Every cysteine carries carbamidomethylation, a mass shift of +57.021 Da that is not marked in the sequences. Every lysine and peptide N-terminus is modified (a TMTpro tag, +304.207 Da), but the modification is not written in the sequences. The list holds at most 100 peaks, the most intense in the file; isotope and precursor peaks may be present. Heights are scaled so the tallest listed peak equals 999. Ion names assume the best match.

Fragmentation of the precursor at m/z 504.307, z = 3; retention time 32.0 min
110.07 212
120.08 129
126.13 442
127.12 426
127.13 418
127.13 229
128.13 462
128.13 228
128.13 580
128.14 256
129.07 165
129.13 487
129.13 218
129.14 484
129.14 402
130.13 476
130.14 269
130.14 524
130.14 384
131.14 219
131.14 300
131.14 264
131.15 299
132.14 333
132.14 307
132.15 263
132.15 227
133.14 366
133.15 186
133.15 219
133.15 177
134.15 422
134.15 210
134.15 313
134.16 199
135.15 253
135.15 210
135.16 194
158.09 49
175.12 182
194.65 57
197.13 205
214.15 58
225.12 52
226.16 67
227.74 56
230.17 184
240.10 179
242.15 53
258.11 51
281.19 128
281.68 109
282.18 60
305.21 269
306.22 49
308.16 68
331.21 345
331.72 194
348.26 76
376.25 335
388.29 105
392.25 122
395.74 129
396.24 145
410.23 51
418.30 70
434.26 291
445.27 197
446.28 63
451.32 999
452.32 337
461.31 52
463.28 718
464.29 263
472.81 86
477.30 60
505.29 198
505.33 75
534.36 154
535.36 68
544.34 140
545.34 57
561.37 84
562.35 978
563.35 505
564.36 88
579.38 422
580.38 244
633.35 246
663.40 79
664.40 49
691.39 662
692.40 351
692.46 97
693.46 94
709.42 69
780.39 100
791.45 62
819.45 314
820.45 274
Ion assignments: 126.13 -> reporter, 127.12 -> reporter, 127.13 -> reporter, 127.13 -> reporter, 128.13 -> reporter, 128.13 -> reporter, 128.13 -> reporter, 128.14 -> reporter, 129.13 -> reporter, 129.13 -> reporter, 129.14 -> reporter, 129.14 -> reporter, 130.13 -> reporter, 130.14 -> reporter, 130.14 -> reporter, 130.14 -> reporter, 131.14 -> reporter, 131.14 -> reporter, 131.14 -> reporter, 131.15 -> reporter, 132.14 -> reporter, 132.14 -> reporter, 132.15 -> reporter, 132.15 -> reporter, 133.14 -> reporter, 133.15 -> reporter, 133.15 -> reporter, 133.15 -> reporter, 134.15 -> reporter, 134.15 -> reporter, 134.15 -> reporter, 134.16 -> reporter, 135.15 -> reporter, 135.15 -> reporter, 135.16 -> reporter, 214.15 -> QL-CO internal, 226.16 -> y1++, 240.10 -> EQ-H2O internal, 242.15 -> QL internal, 258.11 -> EQ internal, 281.68 -> y2-NH3++, 282.18 -> y2-NH3++ isotope, 305.21 -> cleaved tag, 306.22 -> cleaved tag isotope, 348.26 -> a1+, 376.25 -> b1+, 445.27 -> b2-H2O+, 446.28 -> b2-H2O+ isotope, 451.32 -> y1+, 452.32 -> y1+ isotope, 463.28 -> b2+, 464.29 -> b2+ isotope, 534.36 -> a3+, 535.36 -> a3+ isotope, 544.34 -> b3-H2O+, 545.34 -> b3-H2O+ isotope, 561.37 -> y2-H2O+, 562.35 -> b3+, 563.35 -> b3+ isotope, 564.36 -> b3+ 2nd isotope, 579.38 -> y2+, 580.38 -> y2+ isotope, 663.40 -> a4+, 664.40 -> a4+ isotope, 691.39 -> b4+, 692.40 -> b4+ isotope, 692.46 -> y3+, 819.45 -> b5+, 820.45 -> b5+ isotope
Possible sequences:
#1 ASVEQLQK 99%
Monoisotopic mass: 1509.9012 Da; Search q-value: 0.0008; Species: Homo sapiens; Order not shown by the fragments: none

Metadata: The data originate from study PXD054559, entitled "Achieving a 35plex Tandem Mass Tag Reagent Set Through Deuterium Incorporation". This one is from Homo sapiens. Recorded for this sample: material: cells. Proteins were proteolysed with trypsin. The peptide ions were fragmented by HCD.